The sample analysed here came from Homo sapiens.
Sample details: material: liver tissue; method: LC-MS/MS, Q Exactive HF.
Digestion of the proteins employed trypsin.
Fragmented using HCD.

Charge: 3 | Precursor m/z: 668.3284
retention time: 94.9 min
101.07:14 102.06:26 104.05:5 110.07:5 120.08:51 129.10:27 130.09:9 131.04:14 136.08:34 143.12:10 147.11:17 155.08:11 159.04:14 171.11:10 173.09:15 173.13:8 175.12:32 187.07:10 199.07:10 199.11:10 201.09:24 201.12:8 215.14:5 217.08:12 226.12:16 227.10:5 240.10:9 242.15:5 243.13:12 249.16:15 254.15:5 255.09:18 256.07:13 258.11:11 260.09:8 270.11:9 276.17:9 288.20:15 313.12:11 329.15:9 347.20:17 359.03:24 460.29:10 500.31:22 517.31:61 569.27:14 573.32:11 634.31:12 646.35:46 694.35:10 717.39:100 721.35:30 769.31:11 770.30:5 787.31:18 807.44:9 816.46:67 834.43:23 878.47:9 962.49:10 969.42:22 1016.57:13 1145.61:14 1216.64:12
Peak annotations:
  102.06 Imm-E
  131.04 a(1)
  143.12 int. VA-CO
  155.08 int. AT-H2O
  159.04 b(1)
  171.11 int. VA
  173.09 int. AT
  173.13 int. SL-CO
  175.12 y(1)
  187.07 int. GE
  199.07 int. ES-H2O
  201.09 int. AE
  201.12 int. SL
  217.08 int. ES
  240.10 int. AEG-H2O
  242.15 int. GLA
  258.11 int. AEG
  260.09 b(2)
  276.17 y(2)
  347.20 y(3)
  460.29 y(4)
  517.31 y(5)
  646.35 y(6)
  717.39 y(7)
  769.31 b(7)-H2O
  770.30 b(7)-NH3
  816.46 y(8)
  1016.57 y(10)
  1145.61 y(11)
  1216.64 y(12)
Possible peptides:
1) (+43.01)-DTNGENIAESLVAEGLATR 99%
Calculated monoisotopic mass: 2001.9603 Da | Matched intensity: 54% | Cleavages seen: 13 of 18 | Organism: Homo sapiens | Neutral mass: 2001.963 Da